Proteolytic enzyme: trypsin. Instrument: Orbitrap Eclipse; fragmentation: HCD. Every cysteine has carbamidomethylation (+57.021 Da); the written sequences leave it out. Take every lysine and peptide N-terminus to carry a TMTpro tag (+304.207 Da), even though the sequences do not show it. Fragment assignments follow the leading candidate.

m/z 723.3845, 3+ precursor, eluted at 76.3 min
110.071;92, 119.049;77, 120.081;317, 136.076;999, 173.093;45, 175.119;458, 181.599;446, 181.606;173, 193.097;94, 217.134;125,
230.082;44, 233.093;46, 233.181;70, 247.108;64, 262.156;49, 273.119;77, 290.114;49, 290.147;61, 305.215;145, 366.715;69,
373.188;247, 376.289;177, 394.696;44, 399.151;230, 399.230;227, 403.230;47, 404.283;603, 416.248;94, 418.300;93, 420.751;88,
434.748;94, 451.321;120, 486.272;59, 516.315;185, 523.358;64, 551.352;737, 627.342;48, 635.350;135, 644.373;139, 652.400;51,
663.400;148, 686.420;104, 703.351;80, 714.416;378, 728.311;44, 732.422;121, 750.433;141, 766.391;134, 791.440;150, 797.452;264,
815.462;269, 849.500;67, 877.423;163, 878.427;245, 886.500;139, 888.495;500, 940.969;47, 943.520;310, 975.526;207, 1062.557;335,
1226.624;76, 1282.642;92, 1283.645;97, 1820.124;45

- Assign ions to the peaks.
  immonium F: 120.081
immonium Y: 136.076
int TA: 173.093
y1: 175.119
y2-NH3: 273.119
y2: 290.147
tag ion: 305.215
int PFQ: 373.188
a1: 376.289
y3: 403.230
b1: 404.283
int PFQL: 486.272
y4: 516.315
a2: 523.358
b2: 551.352
y5-NH3: 627.342
y5: 644.373
a3: 686.420
b3: 714.416
y6: 791.440
b4-H2O: 797.452
b4: 815.462
b5: 886.500
y7: 888.495
b6: 943.520
y8: 975.526
y9: 1062.557
y11: 1282.642
y11 isotope: 1283.645

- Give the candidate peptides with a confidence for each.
  #1 VFYTAGYSSPFQLLDR, 0.99

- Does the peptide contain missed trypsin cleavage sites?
  No missed cleavages.

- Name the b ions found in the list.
  b1, b2, b3, b4, b5 and b6.

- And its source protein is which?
  Heme-binding protein 2 (Hebp2, Q9WU63), residues 173 to 188.